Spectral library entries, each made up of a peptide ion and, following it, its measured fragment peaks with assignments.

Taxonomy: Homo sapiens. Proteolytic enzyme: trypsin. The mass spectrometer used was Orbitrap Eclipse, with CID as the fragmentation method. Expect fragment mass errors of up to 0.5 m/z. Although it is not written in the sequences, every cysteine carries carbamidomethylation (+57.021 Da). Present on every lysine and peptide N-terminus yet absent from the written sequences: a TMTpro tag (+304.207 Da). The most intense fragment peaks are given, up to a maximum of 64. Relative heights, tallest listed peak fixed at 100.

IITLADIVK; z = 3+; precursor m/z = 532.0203
312.19 -> 2
332.38 -> 2 y3++
364.30 -> 2
373.33 -> 4 b4++
376.24 -> 2
388.29 -> 2
389.55 -> 1
390.29 -> 1
391.27 -> 1
401.27 -> 1
408.94 -> 7 b5++
417.57 -> 2
418.31 -> 13 b1+
419.29 -> 22
420.33 -> 1
433.27 -> 2
450.33 -> 2
451.34 -> 58 y1+
452.31 -> 10 y1+ M+1
453.40 -> 1
458.35 -> 1
461.28 -> 2
465.56 -> 1
466.47 -> 22 b6++
467.29 -> 3
475.33 -> 3
482.44 -> 2
487.45 -> 1
488.39 -> 3
489.60 -> 1
490.31 -> 3
494.22 -> 1
504.27 -> 13
505.38 -> 1
509.02 -> 10
509.97 -> 1
514.30 -> 9
515.32 -> 3
516.52 -> 1
517.64 -> 1
518.46 -> 1
520.08 -> 2
523.00 -> 81 b7++
523.99 -> 6
549.47 -> 3
550.41 -> 64 y2+
551.39 -> 15 y2+ M+1
552.38 -> 2
563.54 -> 3 b8-H2O++
572.52 -> 100 b8++
573.42 -> 11
574.34 -> 1
663.50 -> 2
697.54 -> 1
745.57 -> 1
778.53 -> 2
816.58 -> 2
931.59 -> 17 b6+
932.59 -> 10 b6+ M+1
933.58 -> 2
Confidence: confident

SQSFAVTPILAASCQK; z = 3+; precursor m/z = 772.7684
413.41 -> 5
451.27 -> 34 y1+
452.29 -> 7 y1+ M+1
462.82 -> 7
496.34 -> 6
513.42 -> 16 b7++
541.39 -> 4 y7++
548.26 -> 5
552.65 -> 4
553.31 -> 5
562.33 -> 5
571.91 -> 8
579.40 -> 36 y2+
580.39 -> 7 y2+ M+1
616.44 -> 7
618.53 -> 22 b9++
637.49 -> 6 y9-H2O++
646.57 -> 16 y9++
651.01 -> 9
675.09 -> 49 b10++
676.18 -> 8
697.08 -> 6 y10++
700.48 -> 9
707.45 -> 31
709.77 -> 4
710.64 -> 98 b11++
711.49 -> 14
739.40 -> 32 y3+
740.77 -> 36
741.51 -> 9
746.07 -> 100 b12++
746.97 -> 12
755.35 -> 4
760.79 -> 8
780.63 -> 7 b13-H2O++
789.67 -> 24 b13++
790.57 -> 4
809.42 -> 4 y4-NH3+
821.11 -> 9
825.43 -> 10 b5+
826.45 -> 43 y4+
827.43 -> 13 y4+ M+1
841.44 -> 5
860.66 -> 8 b14-H2O++
879.43 -> 9 y5-H2O+
880.44 -> 5
885.15 -> 13
897.51 -> 22 y5+
898.48 -> 8 y5+ M+1
913.63 -> 5
924.52 -> 34 b6+
925.47 -> 11 b6+ M+1
933.69 -> 6 b15++
942.46 -> 6
957.21 -> 6
968.50 -> 14 y6+
969.52 -> 6 y6+ M+1
1025.53 -> 37 b7+
1026.57 -> 17 b7+ M+1
1027.55 -> 6
1081.73 -> 5 y7+
1235.73 -> 6 b9+
1291.72 -> 7 y9+
1419.83 -> 4 b11+
Confidence: confident

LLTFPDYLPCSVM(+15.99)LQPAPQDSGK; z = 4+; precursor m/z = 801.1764
451.28 -> 9 y1+
459.36 -> 8
468.45 -> 89 y6++
469.28 -> 9
508.34 -> 15 y2+
509.31 -> 7
552.47 -> 83 y8++
553.44 -> 13
563.99 -> 9
577.93 -> 47 b7++
578.93 -> 8
595.35 -> 11 y3+
596.28 -> 8
616.46 -> 23 y9++
617.34 -> 6
634.52 -> 45 b8++
635.42 -> 11
639.92 -> 6
645.84 -> 8
673.07 -> 8 y10++
704.32 -> 5
710.42 -> 13 y4+
711.44 -> 7 y4+ M+1
732.70 -> 6
746.55 -> 8 y11++
756.67 -> 8
779.46 -> 21 b4+
780.51 -> 13 b4+ M+1
787.31 -> 8
832.35 -> 27
833.39 -> 16
834.40 -> 7
847.84 -> 6
899.08 -> 8
914.68 -> 8
917.79 -> 6
918.60 -> 6
929.77 -> 14 b13++
930.64 -> 8
935.50 -> 17 y6+
936.55 -> 9 y6+ M+1
943.29 -> 5
959.14 -> 7 y15-H2O++
960.11 -> 7
968.19 -> 100 y15++
969.14 -> 42
970.19 -> 6
986.21 -> 27 b14++
987.19 -> 10
991.53 -> 8 b6+
992.55 -> 6 b6+ M+1
1000.46 -> 14
1001.46 -> 8
1031.14 -> 6
1050.29 -> 16 b15++
1051.21 -> 12
1103.58 -> 6 y8+
1134.36 -> 20 b17++
1135.01 -> 7
1154.59 -> 12 b7+
1155.61 -> 9 b7+ M+1
1267.68 -> 42 b8+
1268.71 -> 32 b8+ M+1
1269.66 -> 13
Confidence: confident

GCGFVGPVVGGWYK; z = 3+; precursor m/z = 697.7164
451.33 -> 100 y1+
452.35 -> 14 y1+ M+1
507.10 -> 14
539.91 -> 36 b8++
589.44 -> 89 b9++
602.10 -> 13
605.54 -> 11 y8++
613.47 -> 11
614.40 -> 82 y2+
615.45 -> 15 y2+ M+1
617.92 -> 42 b10++
633.85 -> 36 y9++
646.14 -> 33 b11++
647.01 -> 23
649.30 -> 12
653.65 -> 25
661.29 -> 13
662.46 -> 16
664.58 -> 13
665.56 -> 16
667.59 -> 18
670.69 -> 19
671.67 -> 11
672.92 -> 20
675.72 -> 15
676.53 -> 13
679.30 -> 19
680.13 -> 22
681.04 -> 10
681.95 -> 21
683.16 -> 11
684.19 -> 18
685.14 -> 11
686.13 -> 14
687.21 -> 41
688.45 -> 29
717.78 -> 11
722.19 -> 11
725.19 -> 27
726.17 -> 26
730.53 -> 17 b12-H2O++
739.48 -> 100 b12++
758.71 -> 11
759.76 -> 14
768.64 -> 14
789.93 -> 18
794.15 -> 15
800.55 -> 19 y3+
806.18 -> 19
817.76 -> 11
820.81 -> 54 b13++
821.57 -> 26
824.66 -> 11
825.52 -> 37 b5+
830.89 -> 15
831.97 -> 13
857.51 -> 23 y4+
870.25 -> 14
882.43 -> 16 b6+
914.49 -> 38 y5+
915.47 -> 11 y5+ M+1
968.18 -> 15
1078.55 -> 12 b8+
1177.63 -> 16 b9+
Confidence: confident